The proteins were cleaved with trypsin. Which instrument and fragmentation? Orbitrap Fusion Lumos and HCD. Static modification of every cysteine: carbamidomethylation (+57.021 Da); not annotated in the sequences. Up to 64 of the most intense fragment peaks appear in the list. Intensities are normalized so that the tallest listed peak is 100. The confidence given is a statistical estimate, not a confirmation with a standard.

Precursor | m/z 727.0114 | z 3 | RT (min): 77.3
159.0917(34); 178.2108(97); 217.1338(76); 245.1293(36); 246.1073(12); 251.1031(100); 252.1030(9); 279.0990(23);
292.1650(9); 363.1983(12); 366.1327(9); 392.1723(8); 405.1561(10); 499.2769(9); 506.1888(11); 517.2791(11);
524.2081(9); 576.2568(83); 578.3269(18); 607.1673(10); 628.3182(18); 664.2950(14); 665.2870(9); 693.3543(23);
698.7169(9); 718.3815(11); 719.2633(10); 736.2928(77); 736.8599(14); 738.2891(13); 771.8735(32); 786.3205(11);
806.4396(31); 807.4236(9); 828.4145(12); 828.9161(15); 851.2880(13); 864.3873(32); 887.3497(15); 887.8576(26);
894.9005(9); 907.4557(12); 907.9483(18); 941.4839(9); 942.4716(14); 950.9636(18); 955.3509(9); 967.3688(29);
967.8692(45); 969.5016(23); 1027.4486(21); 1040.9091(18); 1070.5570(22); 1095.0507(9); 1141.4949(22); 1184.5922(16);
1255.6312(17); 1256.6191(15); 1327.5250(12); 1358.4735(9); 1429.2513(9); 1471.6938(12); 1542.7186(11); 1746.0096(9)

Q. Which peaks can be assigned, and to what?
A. 363.1983 = y3 +STR; 578.3269 = y5 +SK; 693.3543 = y6 +N[Deamidated]; 806.4396 = y7 +L; 969.5016 = y8 +Y; 1070.5570 = y9 +T; 1184.5922 = y10 +N; 1255.6312 = y11 +A; 628.3182 = y11^2; 1471.6938 = y13 +SE; 1542.7186 = y14 +A; 771.8735 = y14^2; 828.4145 = y15^2 +I; 907.4557 = y17^2 +GT; 950.9636 = y18^2 +S; 279.0990 = b2 +DY; 366.1327 = b3 +S; 524.2081 = b5 +GT; 506.1888 = b5-H2O; 251.1031 = a2; 246.1073 = internal SGT; 828.9161 = y15^2 isotope

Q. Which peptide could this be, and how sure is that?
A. {"DYSGTIASEANTYLN[Deamidated]SKSTR": "99%"}

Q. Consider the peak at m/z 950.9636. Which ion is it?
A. The peak at m/z 950.9636 is the ion y18^2, which here means the last 18 residues (SGTIASEANTYLNSKSTR), charge 2+.

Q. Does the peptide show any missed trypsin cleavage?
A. Yes, 1: after K17.

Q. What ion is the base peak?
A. mz=251.1031; ion=a2; description=the first 2 residues (DY), charge 1+, minus CO